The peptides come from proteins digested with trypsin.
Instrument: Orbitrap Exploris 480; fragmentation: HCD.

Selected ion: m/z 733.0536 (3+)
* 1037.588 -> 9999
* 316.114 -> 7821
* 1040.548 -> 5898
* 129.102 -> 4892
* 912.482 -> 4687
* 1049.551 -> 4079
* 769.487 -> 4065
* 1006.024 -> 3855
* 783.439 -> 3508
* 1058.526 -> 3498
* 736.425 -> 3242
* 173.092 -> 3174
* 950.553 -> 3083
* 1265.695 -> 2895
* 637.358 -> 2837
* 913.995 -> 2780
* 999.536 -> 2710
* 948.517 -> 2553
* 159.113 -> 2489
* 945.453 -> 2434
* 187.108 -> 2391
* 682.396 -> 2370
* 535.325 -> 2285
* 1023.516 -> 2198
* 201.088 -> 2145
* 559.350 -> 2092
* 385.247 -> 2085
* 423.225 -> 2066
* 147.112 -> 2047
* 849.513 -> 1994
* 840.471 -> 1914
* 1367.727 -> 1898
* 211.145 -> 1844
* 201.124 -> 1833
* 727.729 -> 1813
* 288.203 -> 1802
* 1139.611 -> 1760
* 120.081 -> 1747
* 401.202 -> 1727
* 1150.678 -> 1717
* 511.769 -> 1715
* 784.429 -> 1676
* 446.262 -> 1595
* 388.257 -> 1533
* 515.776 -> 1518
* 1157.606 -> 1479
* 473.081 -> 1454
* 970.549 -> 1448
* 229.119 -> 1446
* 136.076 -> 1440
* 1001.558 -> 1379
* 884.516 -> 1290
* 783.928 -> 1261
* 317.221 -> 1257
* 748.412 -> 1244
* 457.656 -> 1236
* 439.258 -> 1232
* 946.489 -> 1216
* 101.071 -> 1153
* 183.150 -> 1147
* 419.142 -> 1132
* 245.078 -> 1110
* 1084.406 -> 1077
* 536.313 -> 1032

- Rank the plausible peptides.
  1) VSDSEIAKDLVQETFFAGLK (prob. 99%)

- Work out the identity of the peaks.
  147.11 = y1 | 317.22 = y3 | 159.11 = y3^2 | 388.26 = y4 | 535.33 = y5 | 682.40 = y6 | 783.44 = y7 | 912.48 = y8 | 1040.55 = y9 | 1139.61 = y10 | 1367.73 = y12 | 748.41 = y13^2 | 783.93 = y14^2 | 840.47 = y15^2 | 948.52 = y17^2 | 1006.02 = y18^2 | 1049.55 = y19^2 | 187.11 = b2 | 945.45 = b9 | 1058.53 = b10 | 1157.61 = b11 | 129.10 = y1-H2O | 1023.52 = y9-NH3 | 511.77 = y9-H2O^2 | 401.20 = internal-SEIA | 419.14 = internal-SDSE | 101.07 = Imm-Q | 120.08 = Imm-F | 784.43 = y14^2 iso1

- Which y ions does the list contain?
  y1, y3, y4, y5, y6, y7, y8, y9, y10, y12, y13, y14, y15, y17, y18 and y19.

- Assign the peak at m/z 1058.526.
  The peak at m/z 1058.526 is b10: the first 10 residues (VSDSEIAKDL), charge 1+.

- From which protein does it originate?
  RNA polymerase, sigma-24 subunit, ECF subfamily (Celly_2087, F0RED3, Cellulophaga lytica), residues 32 to 51.

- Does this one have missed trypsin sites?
  1 missed, following K8.